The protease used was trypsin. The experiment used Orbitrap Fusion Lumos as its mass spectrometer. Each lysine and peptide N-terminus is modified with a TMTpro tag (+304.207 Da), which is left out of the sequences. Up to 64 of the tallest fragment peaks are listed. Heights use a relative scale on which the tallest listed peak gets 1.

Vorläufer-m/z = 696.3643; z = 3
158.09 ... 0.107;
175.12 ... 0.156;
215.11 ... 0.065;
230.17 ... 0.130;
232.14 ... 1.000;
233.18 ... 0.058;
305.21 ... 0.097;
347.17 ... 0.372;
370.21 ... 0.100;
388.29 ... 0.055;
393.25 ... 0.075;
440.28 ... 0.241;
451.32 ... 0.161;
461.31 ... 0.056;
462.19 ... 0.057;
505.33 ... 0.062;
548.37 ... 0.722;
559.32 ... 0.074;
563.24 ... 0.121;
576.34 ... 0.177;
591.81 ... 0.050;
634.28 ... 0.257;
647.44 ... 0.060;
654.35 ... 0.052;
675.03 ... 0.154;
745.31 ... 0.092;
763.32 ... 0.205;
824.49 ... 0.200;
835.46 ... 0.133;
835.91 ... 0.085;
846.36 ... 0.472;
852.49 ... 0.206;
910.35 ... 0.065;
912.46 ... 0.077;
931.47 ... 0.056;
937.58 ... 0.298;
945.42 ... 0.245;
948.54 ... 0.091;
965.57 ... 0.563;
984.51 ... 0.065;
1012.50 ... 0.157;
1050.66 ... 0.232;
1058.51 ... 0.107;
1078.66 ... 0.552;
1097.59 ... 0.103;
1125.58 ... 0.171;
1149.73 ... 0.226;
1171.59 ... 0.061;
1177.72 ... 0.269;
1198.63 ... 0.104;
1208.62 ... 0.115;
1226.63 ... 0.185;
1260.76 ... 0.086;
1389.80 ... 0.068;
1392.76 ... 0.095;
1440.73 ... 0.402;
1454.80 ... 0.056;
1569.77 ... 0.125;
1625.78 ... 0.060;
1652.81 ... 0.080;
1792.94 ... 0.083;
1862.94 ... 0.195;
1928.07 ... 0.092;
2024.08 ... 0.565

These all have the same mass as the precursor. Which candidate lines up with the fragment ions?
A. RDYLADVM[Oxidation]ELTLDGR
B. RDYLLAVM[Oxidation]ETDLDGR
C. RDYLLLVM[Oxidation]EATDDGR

C: RDYLLLVM[Oxidation]EATDDGR.

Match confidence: 99%
Ion assignments:
ion	m/z
y_1	175.12
y_2	232.14
y_3	347.17
y_4	462.19
y_5	563.24
y_6	634.28
y_7	763.32
y_8	910.35
b_1	461.31
b_2	576.34
b_3++	370.21
b_4	852.49
b_5	965.57
b_6	1078.66
b_7	1177.72
y_1-NH3	158.09
y_2-NH3	215.11
y_7-H2O	745.31
y_8-CH4SO	846.36
y_9-CH4SO	945.42
y_10-CH4SO	1058.51
y_11-CH4SO	1171.59
b_2-NH3	559.32
b_4-NH3	835.46
b_5-NH3	948.54
b_8-CH4SO	1260.76
b_9-CH4SO	1389.80
a_4	824.49
a_5	937.58
a_6	1050.66
a_7	1149.73
parent-CH4SO+++	675.03
intact tag	305.21